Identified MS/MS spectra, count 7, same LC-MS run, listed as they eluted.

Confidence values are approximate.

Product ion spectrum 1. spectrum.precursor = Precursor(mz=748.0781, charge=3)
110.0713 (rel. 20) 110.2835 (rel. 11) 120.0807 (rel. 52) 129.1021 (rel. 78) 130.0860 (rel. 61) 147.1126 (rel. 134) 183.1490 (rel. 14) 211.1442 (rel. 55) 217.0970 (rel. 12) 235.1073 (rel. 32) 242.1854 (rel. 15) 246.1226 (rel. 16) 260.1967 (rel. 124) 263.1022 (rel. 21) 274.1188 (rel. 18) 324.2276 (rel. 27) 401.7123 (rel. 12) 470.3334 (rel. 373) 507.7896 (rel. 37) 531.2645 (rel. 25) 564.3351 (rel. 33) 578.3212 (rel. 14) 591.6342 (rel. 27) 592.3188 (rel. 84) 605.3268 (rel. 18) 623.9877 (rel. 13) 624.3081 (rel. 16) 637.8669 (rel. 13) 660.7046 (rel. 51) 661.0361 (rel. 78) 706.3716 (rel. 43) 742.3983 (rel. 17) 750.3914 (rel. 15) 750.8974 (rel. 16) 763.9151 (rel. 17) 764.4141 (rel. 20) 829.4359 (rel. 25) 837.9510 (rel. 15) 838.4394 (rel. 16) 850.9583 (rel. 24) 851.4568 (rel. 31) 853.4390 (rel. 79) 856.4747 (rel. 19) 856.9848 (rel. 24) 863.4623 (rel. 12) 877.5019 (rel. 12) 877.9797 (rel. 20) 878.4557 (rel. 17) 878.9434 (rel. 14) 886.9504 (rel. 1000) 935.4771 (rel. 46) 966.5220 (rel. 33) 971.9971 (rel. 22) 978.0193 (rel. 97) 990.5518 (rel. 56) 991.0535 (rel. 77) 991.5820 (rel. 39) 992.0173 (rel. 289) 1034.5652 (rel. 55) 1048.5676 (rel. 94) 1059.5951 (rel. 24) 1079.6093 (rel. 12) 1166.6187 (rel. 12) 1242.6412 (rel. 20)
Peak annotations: [(147.1126, "y1"), (260.1967, "y2"), (470.3334, "y4"), (863.4623, "y7"), (1059.5951, "y9"), (856.4747, "y16^2"), (274.1188, "b2"), (531.2645, "b4"), (592.3188, "b11^2"), (763.9151, "b14^2"), (829.4359, "b15^2"), (886.9504, "b16^2"), (935.4771, "b17^2"), (992.0173, "b18^2"), (1048.5676, "b19^2"), (129.1021, "y1-H2O"), (130.0860, "y1-NH3"), (242.1854, "y2-H2O"), (1166.6187, "b11-NH3"), (246.1226, "a2"), (742.3983, "precursor-NH3^3"), (183.1490, "int(PL-CO)"), (211.1442, "int(PL)"), (324.2276, "int(PLI)"), (120.0807, "imm. F"), (764.4141, "b14^2 13C")]
Likeliest peptide: SWTRPLASAGRPVFMDPLIK
Conf.: almost certain, 99%
Other possibilities: n/a

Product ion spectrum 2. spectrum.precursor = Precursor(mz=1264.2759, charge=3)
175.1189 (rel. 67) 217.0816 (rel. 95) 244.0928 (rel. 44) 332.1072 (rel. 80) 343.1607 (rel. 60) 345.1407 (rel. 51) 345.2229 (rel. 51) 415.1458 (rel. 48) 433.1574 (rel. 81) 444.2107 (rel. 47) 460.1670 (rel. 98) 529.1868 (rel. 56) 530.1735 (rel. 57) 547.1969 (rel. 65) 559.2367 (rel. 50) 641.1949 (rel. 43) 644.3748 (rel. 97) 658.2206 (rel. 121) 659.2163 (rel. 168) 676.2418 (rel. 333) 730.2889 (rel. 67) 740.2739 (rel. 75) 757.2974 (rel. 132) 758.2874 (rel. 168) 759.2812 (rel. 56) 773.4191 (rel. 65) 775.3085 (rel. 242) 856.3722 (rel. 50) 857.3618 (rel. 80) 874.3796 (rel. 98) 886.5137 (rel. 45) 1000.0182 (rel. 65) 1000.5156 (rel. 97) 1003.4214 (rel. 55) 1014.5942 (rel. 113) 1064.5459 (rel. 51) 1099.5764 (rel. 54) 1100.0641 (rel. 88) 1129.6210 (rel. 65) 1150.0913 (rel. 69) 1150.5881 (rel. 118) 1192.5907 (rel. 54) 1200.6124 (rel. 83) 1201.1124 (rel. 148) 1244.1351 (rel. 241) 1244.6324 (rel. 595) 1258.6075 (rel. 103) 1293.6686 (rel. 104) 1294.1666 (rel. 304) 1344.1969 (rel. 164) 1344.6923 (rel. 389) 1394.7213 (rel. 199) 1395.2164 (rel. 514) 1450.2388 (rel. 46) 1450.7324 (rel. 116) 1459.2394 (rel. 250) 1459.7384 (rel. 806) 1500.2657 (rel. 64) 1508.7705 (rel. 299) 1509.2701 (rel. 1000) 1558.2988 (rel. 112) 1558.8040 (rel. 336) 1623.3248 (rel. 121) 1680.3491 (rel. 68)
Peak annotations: [(175.1189, "y1"), (345.2229, "y3"), (644.3748, "y6"), (773.4191, "y7"), (886.5137, "y8"), (1014.5942, "y9"), (1129.6210, "y10"), (1000.0182, "y18^2"), (1099.5764, "y20^2"), (1150.0913, "y21^2"), (1200.6124, "y22^2"), (1244.1351, "y23^2"), (1293.6686, "y24^2"), (1344.1969, "y25^2"), (1394.7213, "y26^2"), (1459.2394, "y27^2"), (1508.7705, "y28^2"), (1558.2988, "y29^2"), (217.0816, "b2"), (332.1072, "b3"), (433.1574, "b4"), (547.1969, "b5"), (676.2418, "b6"), (775.3085, "b7"), (874.3796, "b8"), (1003.4214, "b9"), (1450.2388, "y27-H2O^2"), (1450.7324, "y27-NH3^2"), (1500.2657, "y28-NH3^2"), (415.1458, "b4-H2O"), (529.1868, "b5-H2O"), (530.1735, "b5-NH3"), (658.2206, "b6-H2O"), (659.2163, "b6-NH3"), (757.2974, "b7-H2O"), (758.2874, "b7-NH3"), (856.3722, "b8-H2O"), (857.3618, "b8-NH3"), (1258.6075, "precursor-NH3^3"), (244.0928, "int(NE)"), (343.1607, "int(NEV)"), (345.1407, "int(TNE)"), (444.2107, "int(TNEV)"), (460.1670, "int(EDTN)"), (1000.5156, "y18^2 13C"), (1150.5881, "y21^2 13C"), (1201.1124, "y22^2 13C"), (1244.6324, "y23^2 13C"), (1294.1666, "y24^2 13C"), (1344.6923, "y25^2 13C"), (1395.2164, "y26^2 13C"), (1459.7384, "y27^2 13C"), (1509.2701, "y28^2 13C"), (1558.8040, "y29^2 13C")]
Likeliest peptide: SEDTNEVVETTVSTTAQHEYGAAQIDKLEGLEAVR
Conf.: almost certain, 99%
Other possibilities: n/a

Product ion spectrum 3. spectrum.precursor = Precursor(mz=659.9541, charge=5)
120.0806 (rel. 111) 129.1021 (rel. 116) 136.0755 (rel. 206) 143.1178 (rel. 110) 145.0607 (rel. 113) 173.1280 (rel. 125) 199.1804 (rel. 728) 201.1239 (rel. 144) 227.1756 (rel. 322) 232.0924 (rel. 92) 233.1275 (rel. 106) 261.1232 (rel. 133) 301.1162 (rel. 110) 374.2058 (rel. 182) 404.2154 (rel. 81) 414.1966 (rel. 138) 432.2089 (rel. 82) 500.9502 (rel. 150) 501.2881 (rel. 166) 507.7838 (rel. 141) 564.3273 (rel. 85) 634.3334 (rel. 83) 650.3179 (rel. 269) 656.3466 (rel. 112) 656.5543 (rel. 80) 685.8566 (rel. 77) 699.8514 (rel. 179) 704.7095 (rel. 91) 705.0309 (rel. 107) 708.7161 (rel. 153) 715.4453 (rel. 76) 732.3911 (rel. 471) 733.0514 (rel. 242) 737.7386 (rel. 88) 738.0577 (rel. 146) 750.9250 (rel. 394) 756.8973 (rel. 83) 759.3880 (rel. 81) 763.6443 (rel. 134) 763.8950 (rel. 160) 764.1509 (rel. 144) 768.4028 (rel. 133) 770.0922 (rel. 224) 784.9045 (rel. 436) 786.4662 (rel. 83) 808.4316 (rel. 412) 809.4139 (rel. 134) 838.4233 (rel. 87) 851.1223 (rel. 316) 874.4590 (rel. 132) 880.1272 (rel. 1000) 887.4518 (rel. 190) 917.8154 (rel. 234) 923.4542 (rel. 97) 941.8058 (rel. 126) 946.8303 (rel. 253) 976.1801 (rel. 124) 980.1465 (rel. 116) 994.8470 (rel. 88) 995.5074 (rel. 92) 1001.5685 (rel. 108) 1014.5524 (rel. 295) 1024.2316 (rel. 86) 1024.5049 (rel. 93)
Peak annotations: [(715.4453, "y6"), (1001.5685, "y9"), (501.2881, "y9^2"), (708.7161, "y18^3"), (732.3911, "y19^3"), (770.0922, "y20^3"), (808.4316, "y21^3"), (851.1223, "y22^3"), (880.1272, "y23^3"), (917.8154, "y24^3"), (946.8303, "y25^3"), (994.8470, "y27^3"), (227.1756, "b2"), (199.1804, "a2"), (656.3466, "precursor-H2O^5"), (656.5543, "precursor-NH3^5"), (145.0607, "int(SG)"), (173.1280, "int(LS-CO)"), (201.1239, "int(LS)"), (232.0924, "int(SGS)"), (136.0755, "imm. Y")]
Likeliest peptide: ILSGSSLSQDIASMRSQLEKYSQAEALVKR
Conf.: highly likely, 90%
Other possibilities: n/a

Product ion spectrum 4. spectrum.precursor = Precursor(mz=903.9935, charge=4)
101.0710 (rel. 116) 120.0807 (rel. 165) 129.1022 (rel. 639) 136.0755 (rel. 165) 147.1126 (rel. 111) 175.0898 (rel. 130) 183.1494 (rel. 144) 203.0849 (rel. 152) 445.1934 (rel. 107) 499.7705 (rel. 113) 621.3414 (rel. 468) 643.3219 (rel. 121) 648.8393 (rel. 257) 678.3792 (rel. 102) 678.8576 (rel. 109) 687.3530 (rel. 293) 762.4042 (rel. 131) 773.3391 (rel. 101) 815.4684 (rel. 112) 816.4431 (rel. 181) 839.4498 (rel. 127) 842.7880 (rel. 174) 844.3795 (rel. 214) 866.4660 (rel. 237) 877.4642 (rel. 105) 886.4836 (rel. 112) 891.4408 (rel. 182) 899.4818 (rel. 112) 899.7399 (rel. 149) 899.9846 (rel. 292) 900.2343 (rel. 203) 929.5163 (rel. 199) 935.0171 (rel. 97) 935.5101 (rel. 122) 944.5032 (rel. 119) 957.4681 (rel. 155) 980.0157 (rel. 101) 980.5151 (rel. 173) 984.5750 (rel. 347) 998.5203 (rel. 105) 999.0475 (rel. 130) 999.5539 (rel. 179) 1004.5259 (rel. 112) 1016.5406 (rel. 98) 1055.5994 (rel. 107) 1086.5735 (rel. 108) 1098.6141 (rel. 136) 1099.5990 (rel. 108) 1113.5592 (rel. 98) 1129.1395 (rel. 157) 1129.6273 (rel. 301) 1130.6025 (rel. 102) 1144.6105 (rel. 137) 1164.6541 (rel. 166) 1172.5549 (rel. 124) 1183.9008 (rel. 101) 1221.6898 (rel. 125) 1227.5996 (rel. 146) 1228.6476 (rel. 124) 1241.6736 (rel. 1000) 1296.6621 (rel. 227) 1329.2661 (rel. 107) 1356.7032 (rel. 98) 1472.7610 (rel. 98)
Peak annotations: [(147.1126, "y1"), (984.5750, "y9"), (1098.6141, "y10"), (678.3792, "y12^2"), (935.0171, "y16^2"), (999.0475, "y17^2"), (1055.5994, "y18^2"), (1129.1395, "y19^2"), (1164.6541, "y20^2"), (773.3391, "b8"), (844.3795, "b9"), (957.4681, "b10"), (1172.5549, "b12"), (643.3219, "b13^2"), (980.0157, "b19^2"), (129.1022, "y1-H2O"), (899.4818, "precursor-H2O^4"), (899.7399, "precursor-NH3^4"), (101.0710, "imm. Q"), (120.0807, "imm. F"), (899.9846, "precursor-NH3^4 13C"), (900.2343, "precursor-NH3^4 13C2"), (980.5151, "b19^2 13C"), (999.5539, "y17^2 13C")]
Likeliest peptide: KAASGDQDALSQLAFIKVDWLKENPANVIETLK
Conf.: highly likely, 90%
Other possibilities: n/a

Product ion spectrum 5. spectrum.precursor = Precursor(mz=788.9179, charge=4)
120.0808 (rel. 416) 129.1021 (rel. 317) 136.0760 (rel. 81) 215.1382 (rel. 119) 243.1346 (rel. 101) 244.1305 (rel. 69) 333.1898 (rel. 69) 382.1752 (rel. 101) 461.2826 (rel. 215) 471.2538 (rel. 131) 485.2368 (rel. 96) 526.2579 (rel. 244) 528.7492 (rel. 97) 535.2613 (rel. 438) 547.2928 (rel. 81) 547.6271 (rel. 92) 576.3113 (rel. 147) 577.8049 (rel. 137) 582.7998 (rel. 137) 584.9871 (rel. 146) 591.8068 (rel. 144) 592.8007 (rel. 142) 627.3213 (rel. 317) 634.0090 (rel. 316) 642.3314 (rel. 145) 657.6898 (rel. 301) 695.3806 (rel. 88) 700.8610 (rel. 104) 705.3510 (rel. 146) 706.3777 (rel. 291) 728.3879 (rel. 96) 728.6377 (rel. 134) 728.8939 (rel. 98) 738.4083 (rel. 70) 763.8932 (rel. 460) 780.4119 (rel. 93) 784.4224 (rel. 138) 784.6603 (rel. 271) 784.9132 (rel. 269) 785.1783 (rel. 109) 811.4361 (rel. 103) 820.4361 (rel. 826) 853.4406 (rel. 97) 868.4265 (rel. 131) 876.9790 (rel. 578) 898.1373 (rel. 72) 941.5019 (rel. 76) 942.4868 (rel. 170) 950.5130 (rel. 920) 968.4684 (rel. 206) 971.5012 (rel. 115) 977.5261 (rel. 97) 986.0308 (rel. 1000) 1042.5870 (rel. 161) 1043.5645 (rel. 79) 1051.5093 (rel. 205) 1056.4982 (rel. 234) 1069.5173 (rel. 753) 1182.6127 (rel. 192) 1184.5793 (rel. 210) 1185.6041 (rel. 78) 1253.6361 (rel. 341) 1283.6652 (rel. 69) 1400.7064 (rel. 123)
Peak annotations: [(333.1898, "y3"), (461.2826, "y4"), (576.3113, "y5"), (705.3510, "y6"), (868.4265, "y7"), (485.2368, "y8^2"), (1056.4982, "y9"), (528.7492, "y9^2"), (1184.5793, "y10"), (592.8007, "y10^2"), (1283.6652, "y11"), (642.3314, "y11^2"), (706.3777, "y12^2"), (471.2538, "y12^3"), (763.8932, "y13^2"), (820.4361, "y14^2"), (547.2928, "y14^3"), (876.9790, "y15^2"), (584.9871, "y15^3"), (950.5130, "y16^2"), (634.0090, "y16^3"), (986.0308, "y17^2"), (657.6898, "y17^3"), (1042.5870, "y18^2"), (695.3806, "y18^3"), (728.3879, "y25^4"), (243.1346, "b2"), (738.4083, "b6"), (853.4406, "b7"), (968.4684, "b8"), (1069.5173, "b9"), (535.2613, "b9^2"), (1182.6127, "b10"), (591.8068, "b10^2"), (1253.6361, "b11"), (627.3213, "b11^2"), (1400.7064, "b12"), (700.8610, "b12^2"), (898.1373, "b23^3"), (811.4361, "y14-H2O^2"), (941.5019, "y16-H2O^2"), (977.5261, "y17-NH3^2"), (1051.5093, "b9-H2O"), (526.2579, "b9-H2O^2"), (582.7998, "b10-H2O^2"), (215.1382, "a2"), (784.4224, "precursor-H2O^4"), (784.6603, "precursor-NH3^4"), (244.1305, "int(DK)"), (120.0808, "imm. F"), (136.0760, "imm. Y"), (547.6271, "y14^3 13C"), (728.6377, "y25^4 13C"), (728.8939, "y25^4 13C2"), (784.9132, "precursor-NH3^4 13C")]
Likeliest peptide: LEERPIDDTIAFLIDKVKSTYEDKASR
Conf.: almost certain, 99%
Other possibilities: n/a

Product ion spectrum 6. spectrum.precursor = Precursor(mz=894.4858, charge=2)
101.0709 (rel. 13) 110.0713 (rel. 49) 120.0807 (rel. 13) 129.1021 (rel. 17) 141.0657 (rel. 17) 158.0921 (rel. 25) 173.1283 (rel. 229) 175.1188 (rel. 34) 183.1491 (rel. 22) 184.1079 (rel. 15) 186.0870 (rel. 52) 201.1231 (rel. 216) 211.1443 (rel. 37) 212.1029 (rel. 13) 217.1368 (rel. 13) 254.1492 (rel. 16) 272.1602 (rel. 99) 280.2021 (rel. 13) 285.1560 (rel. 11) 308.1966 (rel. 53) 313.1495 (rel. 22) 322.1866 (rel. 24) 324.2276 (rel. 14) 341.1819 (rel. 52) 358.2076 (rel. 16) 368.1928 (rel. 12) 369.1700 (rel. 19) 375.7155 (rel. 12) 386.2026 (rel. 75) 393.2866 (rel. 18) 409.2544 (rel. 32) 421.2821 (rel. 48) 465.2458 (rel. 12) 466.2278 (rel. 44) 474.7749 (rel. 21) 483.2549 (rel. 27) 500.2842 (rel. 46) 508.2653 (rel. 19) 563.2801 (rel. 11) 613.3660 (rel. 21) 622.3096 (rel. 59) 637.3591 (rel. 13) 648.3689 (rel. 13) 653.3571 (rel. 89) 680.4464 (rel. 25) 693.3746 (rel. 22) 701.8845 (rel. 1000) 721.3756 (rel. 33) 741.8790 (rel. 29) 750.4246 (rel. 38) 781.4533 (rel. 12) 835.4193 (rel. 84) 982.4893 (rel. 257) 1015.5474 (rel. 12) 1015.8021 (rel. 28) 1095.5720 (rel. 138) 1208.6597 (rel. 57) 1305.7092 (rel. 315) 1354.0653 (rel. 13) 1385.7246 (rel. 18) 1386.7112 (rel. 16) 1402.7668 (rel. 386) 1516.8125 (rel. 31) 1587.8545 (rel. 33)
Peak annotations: [(175.1188, "y1"), (322.1866, "y2"), (508.2653, "y3"), (622.3096, "y4"), (721.3756, "y5"), (835.4193, "y6"), (982.4893, "y7"), (1095.5720, "y8"), (1208.6597, "y9"), (1305.7092, "y10"), (653.3571, "y10^2"), (1402.7668, "y11"), (701.8845, "y11^2"), (1516.8125, "y12"), (1587.8545, "y13"), (201.1231, "b2"), (272.1602, "b3"), (386.2026, "b4"), (483.2549, "b5"), (158.0921, "y1-NH3"), (1385.7246, "y11-NH3"), (693.3746, "y11-NH3^2"), (254.1492, "b3-H2O"), (368.1928, "b4-H2O"), (465.2458, "b5-H2O"), (466.2278, "b5-NH3"), (563.2801, "b6-NH3"), (173.1283, "a2"), (358.2076, "a4"), (183.1491, "int(PL-CO)"), (184.1079, "int(NP-CO)"), (186.0870, "int(AN)"), (211.1443, "int(PL)"), (212.1029, "int(NP)"), (285.1560, "int(VAN)"), (308.1966, "int(PPL)"), (324.2276, "int(PLI)"), (421.2821, "int(PPLI)"), (120.0807, "imm. F")]
Likeliest peptide: TVANPPLIFNVNWFR
Conf.: almost certain, 99%
Other possibilities: n/a

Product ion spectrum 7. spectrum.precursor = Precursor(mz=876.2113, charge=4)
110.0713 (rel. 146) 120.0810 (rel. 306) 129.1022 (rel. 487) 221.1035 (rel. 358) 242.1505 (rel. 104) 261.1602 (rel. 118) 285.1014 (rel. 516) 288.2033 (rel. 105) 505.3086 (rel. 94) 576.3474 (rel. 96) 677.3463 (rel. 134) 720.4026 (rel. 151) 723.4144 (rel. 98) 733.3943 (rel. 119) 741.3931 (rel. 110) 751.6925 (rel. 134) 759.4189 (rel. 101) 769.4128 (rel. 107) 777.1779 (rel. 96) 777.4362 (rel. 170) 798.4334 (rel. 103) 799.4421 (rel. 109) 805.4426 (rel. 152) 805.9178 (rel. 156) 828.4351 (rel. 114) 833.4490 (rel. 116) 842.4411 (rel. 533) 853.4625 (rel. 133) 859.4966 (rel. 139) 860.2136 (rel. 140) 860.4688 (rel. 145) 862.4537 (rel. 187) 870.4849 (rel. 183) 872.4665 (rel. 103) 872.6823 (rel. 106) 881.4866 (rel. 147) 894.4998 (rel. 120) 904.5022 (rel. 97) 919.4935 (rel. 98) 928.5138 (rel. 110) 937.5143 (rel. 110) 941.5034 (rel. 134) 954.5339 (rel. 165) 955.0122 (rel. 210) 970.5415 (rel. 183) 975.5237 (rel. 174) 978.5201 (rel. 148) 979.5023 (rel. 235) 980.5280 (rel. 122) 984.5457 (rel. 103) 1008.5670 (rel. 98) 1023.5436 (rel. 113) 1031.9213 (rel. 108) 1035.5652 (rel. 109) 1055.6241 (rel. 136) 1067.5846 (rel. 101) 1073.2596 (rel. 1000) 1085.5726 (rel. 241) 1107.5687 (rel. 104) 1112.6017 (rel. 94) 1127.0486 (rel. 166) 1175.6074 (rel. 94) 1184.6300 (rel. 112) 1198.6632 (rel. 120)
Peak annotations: [(288.2033, "y2"), (842.4411, "y7"), (979.5023, "y8"), (1107.5687, "y9"), (677.3463, "y11^2"), (741.3931, "y12^2"), (833.4490, "y14^2"), (1073.2596, "y27^3"), (285.1014, "b2"), (805.9178, "b13^2"), (862.4537, "b14^2"), (954.5339, "b16^2"), (881.4866, "y15-NH3^2"), (937.5143, "y16-H2O^2"), (221.1035, "b2-CH4SO"), (853.4625, "b14-H2O^2"), (110.0713, "imm. H"), (120.0810, "imm. F")]
Likeliest peptide: M(ox)HPAVEQIRQYLQLIALQFVQHPEQAELR
Conf.: highly likely, 90%
Other possibilities: n/a

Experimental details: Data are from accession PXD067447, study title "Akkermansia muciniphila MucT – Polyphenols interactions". Species sampled: Akkermansia muciniphila ATCC BAA-835. The protease used was trypsin. Instrument: Orbitrap Exploris 480; fragmentation: HCD.